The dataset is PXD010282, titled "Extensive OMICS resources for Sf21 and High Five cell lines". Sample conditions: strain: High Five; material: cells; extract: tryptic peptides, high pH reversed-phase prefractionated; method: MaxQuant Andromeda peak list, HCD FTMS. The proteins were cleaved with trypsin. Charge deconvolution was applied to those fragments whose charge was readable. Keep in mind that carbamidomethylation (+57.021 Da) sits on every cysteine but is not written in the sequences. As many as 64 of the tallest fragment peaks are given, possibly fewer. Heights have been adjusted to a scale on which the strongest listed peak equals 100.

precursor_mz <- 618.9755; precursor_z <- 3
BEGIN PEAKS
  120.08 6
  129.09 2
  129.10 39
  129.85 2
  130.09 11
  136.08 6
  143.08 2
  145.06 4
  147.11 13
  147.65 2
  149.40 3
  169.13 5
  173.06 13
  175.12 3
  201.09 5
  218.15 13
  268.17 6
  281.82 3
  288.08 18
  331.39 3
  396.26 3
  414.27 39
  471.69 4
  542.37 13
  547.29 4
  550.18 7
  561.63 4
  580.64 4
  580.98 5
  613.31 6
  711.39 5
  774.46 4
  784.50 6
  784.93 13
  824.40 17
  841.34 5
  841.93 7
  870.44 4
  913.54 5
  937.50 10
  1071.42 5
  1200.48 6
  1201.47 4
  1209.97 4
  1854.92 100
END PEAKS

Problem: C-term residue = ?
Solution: Lysine (K).

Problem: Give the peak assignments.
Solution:
147.11 → y1 +K
218.15 → y2 +A
414.27 → y4 +PV
542.37 → y5 +K
784.50 → y7 +EL
913.54 → y8 +E
841.93 → y14 2+
870.44 → y15 2+ +G
580.64 → y15 3+
173.06 → b2 +N[Deamidated]G
288.08 → b3 +D
550.18 → b5 +FD
841.34 → b7 +KY
471.69 → b8 2+ +T
1071.42 → b9 +E
1200.48 → b10 +E
129.10 → y1-H2O
130.09 → y1-NH3
396.26 → y4-H2O
145.06 → a2
613.31 → parent-NH3 3+
1854.92 → parent
268.17 → int PVA
120.08 → imm F
136.08 → imm Y

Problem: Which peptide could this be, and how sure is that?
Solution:
1. N[Deamidated]GDFDKYTEELKPVAK (secure)